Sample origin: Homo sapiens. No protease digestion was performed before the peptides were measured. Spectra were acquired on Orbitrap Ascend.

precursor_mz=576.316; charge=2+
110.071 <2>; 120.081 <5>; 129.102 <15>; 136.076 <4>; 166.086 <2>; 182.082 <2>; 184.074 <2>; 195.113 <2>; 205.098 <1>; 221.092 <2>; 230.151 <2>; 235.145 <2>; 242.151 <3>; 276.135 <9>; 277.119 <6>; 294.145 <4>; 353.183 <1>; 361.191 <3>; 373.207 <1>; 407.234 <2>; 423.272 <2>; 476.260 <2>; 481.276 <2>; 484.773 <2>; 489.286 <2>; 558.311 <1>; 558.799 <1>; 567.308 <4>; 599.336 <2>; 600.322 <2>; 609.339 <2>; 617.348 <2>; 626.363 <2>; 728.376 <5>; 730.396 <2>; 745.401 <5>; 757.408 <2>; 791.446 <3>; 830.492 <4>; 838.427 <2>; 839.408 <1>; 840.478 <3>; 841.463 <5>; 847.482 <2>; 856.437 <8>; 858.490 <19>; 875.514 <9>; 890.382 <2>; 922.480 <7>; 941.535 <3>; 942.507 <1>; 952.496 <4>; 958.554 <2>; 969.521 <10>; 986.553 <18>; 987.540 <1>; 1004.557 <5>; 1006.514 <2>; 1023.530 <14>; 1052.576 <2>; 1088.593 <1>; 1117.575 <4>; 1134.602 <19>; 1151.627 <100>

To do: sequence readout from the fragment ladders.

In neutral form, the 2+ precursor at m/z 576.316 has a mass of 1150.617 Da.

y ladder from the C-terminus, baseline water + proton = 19.018:
y1 166.086: +147.068 = F
y2 294.145: +128.059 = Q
y3 407.234: +113.089 = L/I
y? 791.446: +384.212 = a gap, left open
y? 922.480: +131.034 = M
y? 1023.530: +101.050 = T
Final y -> MH+: 128.09 = K

Reading the b ions from the N-terminus, with a proton (1.007) as the start:
b2 230.151: +229.144 = perhaps K + T (order unknown)
b3 361.191: +131.040 = M
b4 489.286: +128.095 = K
b5 617.348: +128.062 = Q
b6 745.401: +128.053 = Q
b7 858.490: +113.089 = L/I
b8 986.553: +128.063 = Q
From the last b ion to the whole peptide (MH+, less water): 147.06 = F

Calculated mass 1150.617 Da; matched peptide KTMKQQLQF. These steps cannot tell L from I.

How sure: 99%
Fragment annotation:
120.081 imm F
166.086 y1
230.151 b2
276.135 y2-18
277.119 y2-17
294.145 y2
361.191 b3
373.207 b6^2
407.234 y3
484.773 b8-18^2
489.286 b4
567.308 precursor-18^2
599.336 b5-18
600.322 b5-17
617.348 b5
728.376 b6-17
745.401 b6
791.446 y6
830.492 a7
840.478 b7-18
841.463 b7-17
858.490 b7
922.480 y7
958.554 a8
969.521 b8-17
986.553 b8
1006.514 y8-17
1023.530 y8
1151.627 precursor